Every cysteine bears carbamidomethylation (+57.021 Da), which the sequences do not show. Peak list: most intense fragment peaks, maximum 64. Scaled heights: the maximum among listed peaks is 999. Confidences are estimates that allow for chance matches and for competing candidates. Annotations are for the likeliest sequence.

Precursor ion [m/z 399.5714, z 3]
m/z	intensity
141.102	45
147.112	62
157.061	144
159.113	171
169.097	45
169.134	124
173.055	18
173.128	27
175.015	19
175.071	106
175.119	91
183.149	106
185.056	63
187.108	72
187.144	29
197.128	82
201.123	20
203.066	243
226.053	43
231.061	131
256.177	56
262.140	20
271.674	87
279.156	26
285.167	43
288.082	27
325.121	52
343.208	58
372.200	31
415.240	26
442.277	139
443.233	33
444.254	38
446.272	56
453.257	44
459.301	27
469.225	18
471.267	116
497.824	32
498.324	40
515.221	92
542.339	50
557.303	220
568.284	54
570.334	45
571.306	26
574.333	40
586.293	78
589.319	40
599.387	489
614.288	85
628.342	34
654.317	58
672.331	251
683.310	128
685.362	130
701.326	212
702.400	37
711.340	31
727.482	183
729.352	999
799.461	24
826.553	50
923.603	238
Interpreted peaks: 175.12 y1 +R, 599.39 y5, 727.48 y6 +K, 826.55 y7 +V, 923.60 y8 +P, 497.82 y9(2+) +A, 203.07 b2 +SD, 185.06 b2-18, 175.07 a2, 498.32 y9(2+)+i
Assignment: SDAPVKPTLLR [99%]
Mods: none; Calculated monoisotopic mass: 1195.6925 Da; Mass error: -0.1 ppm; Explained intensity: 25%; Backbone bonds with an ion: 6 of 10; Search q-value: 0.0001; Observed mass: 1195.692 Da; Order not shown by the fragments: S1-D2, P7-L10

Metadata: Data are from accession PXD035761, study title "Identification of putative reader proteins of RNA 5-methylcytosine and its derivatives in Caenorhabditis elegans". Taxon: Caenorhabditis elegans. Conditions of this sample: material: whole worm lysate, RNA bait pulldown; time: gravid adult; medium: NGM plates with E. coli HB101. For digestion, trypsin was used. Recorded on Q Exactive. Charge deconvolution was applied to those fragments whose charge was readable.